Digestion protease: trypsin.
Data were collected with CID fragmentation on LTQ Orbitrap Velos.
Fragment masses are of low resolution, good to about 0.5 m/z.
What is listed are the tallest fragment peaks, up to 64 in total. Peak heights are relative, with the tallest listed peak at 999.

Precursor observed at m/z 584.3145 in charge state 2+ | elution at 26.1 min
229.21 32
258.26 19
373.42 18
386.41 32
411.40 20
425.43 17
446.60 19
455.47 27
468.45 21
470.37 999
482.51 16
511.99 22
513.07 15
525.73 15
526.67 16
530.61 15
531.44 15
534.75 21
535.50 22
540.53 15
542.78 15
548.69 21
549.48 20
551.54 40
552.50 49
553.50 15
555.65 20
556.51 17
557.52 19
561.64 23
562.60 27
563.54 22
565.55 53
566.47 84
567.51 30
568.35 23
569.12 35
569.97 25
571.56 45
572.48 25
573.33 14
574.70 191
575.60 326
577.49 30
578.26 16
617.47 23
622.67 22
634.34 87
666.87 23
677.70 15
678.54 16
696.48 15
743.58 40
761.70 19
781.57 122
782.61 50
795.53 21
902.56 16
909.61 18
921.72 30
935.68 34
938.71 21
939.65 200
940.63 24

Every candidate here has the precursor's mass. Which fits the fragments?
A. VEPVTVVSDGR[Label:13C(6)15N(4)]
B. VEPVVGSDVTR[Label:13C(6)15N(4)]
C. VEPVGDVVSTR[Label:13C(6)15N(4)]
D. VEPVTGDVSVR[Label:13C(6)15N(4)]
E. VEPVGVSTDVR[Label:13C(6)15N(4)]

Final answer: C, VEPVGDVVSTR[Label:13C(6)15N(4)].

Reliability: near certain
Ion assignments: 229.21 (b2) | 455.47 (y4-NH3) | 470.37 (y9++) | 571.56 (y5) | 575.60 (precursor-H2O++) | 743.58 (y7) | 795.53 (b8) | 921.72 (y9-H2O) | 939.65 (y9) | 940.63 (y9 13C)